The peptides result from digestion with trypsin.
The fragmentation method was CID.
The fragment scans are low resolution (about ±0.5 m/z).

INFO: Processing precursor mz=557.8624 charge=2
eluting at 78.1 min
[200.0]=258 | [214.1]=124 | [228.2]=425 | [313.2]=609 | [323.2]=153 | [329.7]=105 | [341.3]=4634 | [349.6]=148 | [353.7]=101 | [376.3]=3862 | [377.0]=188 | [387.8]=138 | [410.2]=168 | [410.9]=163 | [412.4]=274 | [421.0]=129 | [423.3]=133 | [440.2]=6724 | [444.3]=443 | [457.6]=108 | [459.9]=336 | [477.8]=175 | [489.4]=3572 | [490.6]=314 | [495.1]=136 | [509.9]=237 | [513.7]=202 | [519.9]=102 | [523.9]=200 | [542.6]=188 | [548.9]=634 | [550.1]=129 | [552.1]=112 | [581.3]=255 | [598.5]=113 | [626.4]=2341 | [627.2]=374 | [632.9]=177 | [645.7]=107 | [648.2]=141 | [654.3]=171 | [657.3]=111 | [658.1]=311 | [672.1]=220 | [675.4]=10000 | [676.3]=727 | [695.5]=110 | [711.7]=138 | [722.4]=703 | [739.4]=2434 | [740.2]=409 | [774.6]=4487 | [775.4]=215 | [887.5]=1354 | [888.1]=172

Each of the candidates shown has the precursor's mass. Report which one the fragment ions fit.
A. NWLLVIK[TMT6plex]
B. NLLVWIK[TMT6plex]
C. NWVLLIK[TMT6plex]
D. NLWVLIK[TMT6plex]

Answer B: NLLVWIK[TMT6plex]. Matching b and y ions: 4 for A, 12 for B, 5 for C and 8 for D.

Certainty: 99%
Peak identities: 376.3 y1 +K[TMT6plex], 489.4 y2 +I, 675.4 y3 +W, 774.6 y4 +V, 887.5 y5 +L, 444.3 y5 2+, 228.2 b2 +NL, 341.3 b3 +L, 440.2 b4 +V, 626.4 b5 +W, 739.4 b6 +I, 722.4 b6-NH3, 313.2 a3, 548.9 precursor-H2O 2+, 490.6 y2 isotope, 627.2 b5 isotope, 676.3 y3 isotope, 740.2 b6 isotope, 775.4 y4 isotope